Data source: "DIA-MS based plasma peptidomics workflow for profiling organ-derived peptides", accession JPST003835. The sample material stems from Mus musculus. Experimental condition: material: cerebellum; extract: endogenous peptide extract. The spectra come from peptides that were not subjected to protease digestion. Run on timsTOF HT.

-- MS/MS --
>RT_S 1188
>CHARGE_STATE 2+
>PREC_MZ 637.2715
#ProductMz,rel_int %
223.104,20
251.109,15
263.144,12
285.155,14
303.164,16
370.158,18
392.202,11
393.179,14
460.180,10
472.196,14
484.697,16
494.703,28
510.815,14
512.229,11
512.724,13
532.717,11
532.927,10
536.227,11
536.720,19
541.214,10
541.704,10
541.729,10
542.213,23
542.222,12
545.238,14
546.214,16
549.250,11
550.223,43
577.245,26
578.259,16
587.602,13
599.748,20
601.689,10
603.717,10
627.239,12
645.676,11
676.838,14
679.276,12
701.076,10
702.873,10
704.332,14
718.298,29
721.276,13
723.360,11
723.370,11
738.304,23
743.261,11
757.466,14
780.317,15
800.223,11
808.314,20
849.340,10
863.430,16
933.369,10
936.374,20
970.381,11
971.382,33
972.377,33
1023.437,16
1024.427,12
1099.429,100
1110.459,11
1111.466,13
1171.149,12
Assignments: 303.164 [y3 +QVG]; 704.332 [y6 +HTY]; 1023.437 [y9 +MGM]; 512.229 [y9++]; 1110.459 [y10 +S]; 808.314 [b7]; 971.382 [b8 +Y]; 1099.429 [b9 +Q]; 550.223 [b9++]; 599.748 [b10++ +V]; 285.155 [y3-H2O]; 541.214 [b9-H2O++]; 541.704 [b9-NH3++]; 223.104 [a2]; 780.317 [a7]; 972.377 [b8 isotope]; 1111.466 [y10 isotope]
Rank 1: YSMGMHTYQVG
Probability: 99%
Intensity explained: 38%
Backbone bonds with an ion: 7 of 10
Organism: Mus musculus
Observed mass: 1272.528 Da
Order taken from the database: M3-M5, H6-T7